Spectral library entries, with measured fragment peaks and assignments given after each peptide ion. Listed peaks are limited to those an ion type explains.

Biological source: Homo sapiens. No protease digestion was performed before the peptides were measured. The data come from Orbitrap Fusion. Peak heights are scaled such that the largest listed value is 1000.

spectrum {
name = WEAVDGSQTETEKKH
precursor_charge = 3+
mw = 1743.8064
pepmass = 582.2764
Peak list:
picco 110.071 int. 59 immonium H
picco 156.076 int. 460 y1
picco 159.091 int. 317 immonium W
picco 288.134 int. 100 a2
picco 316.128 int. 116 b2
picco 642.360 int. 128 y5
picco 753.389 int. 81 y6-H2O
picco 770.865 int. 245 y14-H2O²⁺
picco 771.400 int. 92 y6
picco 872.445 int. 243 y7
picco 1259.580 int. 443 y11
picco 1358.650 int. 272 y12
picco 1429.685 int. 1000 y13
picco 1558.731 int. 337 y14
}
P(correct): 0.99

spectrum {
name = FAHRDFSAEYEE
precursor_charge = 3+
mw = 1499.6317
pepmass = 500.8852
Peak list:
picco 120.081 int. 42 immonium F
picco 130.050 int. 100 y1-H2O
picco 136.076 int. 266 immonium Y
picco 148.060 int. 198 y1
picco 191.118 int. 16 a2
picco 259.092 int. 58 y2-H2O
picco 265.118 int. 11 internal-EY-CO
picco 293.113 int. 22 internal-EY
picco 387.688 int. 21 b6²⁺
picco 746.370 int. 28 a6
picco 774.366 int. 25 b6
picco 843.382 int. 224 b7-H2O
picco 861.398 int. 137 b7
picco 904.443 int. 90 a8
picco 914.418 int. 137 b8-H2O
picco 915.409 int. 19 b8-NH3
picco 932.438 int. 344 b8
picco 1033.484 int. 229 a9
picco 1043.467 int. 19 b9-H2O
picco 1061.480 int. 1000 b9
picco 1196.548 int. 12 a10
picco 1224.540 int. 74 b10
}
P(correct): 0.99